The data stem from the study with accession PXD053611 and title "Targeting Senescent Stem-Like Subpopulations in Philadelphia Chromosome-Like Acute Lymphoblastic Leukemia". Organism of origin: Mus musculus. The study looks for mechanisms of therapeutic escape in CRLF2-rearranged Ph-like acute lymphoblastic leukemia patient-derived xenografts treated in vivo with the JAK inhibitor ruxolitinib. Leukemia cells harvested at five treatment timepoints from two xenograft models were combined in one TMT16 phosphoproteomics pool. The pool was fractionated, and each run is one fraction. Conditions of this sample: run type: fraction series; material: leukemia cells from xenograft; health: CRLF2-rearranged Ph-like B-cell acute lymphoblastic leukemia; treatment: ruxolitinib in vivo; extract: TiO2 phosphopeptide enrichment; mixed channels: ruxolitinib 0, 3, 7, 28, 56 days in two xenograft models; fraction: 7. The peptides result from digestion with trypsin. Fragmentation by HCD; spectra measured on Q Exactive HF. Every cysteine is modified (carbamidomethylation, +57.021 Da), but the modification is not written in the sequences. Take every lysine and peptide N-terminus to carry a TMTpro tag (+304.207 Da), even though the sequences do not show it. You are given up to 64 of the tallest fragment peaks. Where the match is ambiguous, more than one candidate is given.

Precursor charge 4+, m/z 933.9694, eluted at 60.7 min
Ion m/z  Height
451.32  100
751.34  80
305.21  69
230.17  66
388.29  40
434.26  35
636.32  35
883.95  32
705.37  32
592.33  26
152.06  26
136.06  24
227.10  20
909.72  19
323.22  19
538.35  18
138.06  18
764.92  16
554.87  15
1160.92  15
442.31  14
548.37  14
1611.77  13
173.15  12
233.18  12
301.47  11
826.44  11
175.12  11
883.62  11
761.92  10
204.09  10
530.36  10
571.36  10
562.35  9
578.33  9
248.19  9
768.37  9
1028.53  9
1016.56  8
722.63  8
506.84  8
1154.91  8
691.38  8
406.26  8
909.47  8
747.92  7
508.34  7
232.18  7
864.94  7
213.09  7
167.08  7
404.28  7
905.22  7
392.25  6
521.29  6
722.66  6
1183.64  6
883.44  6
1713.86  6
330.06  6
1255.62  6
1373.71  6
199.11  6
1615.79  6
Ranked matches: {"ESDDKPEIEDVGS(ph)DEEEEEKK": 0.99}
Modified residues: phosphorylation on S13
Chemical formula: C130[13C]28H255N28[15N]8O63P
Matched intensity: 54%
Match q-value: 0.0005
Protein match: Heat shock protein HSP 90-alpha (Hsp90aa1, P07901)
Taxon: Mus musculus
Measured neutral mass: 3731.848 Da
Order not fixed by the main ion series: P6-E7, V11-D14
Peaks accounted for:
int(PE-28) 199.11
int(PE) 227.10
tag ion 305.21
a1 406.26
b1 434.26
y2^2 442.31
y1 451.32
y3^2 506.84
b2 521.29
int(KP) 530.36
y4-18^2 562.35
y4^2 571.36
b5^2 592.33
b3 636.32
b7^2 705.37
b4 751.34
b8^2 761.92
y7^2 764.92
b9^2 826.44
y2 883.62
b10^2 883.95
p-98^4 909.47
p-98^4 M+1 909.72
b5 1183.64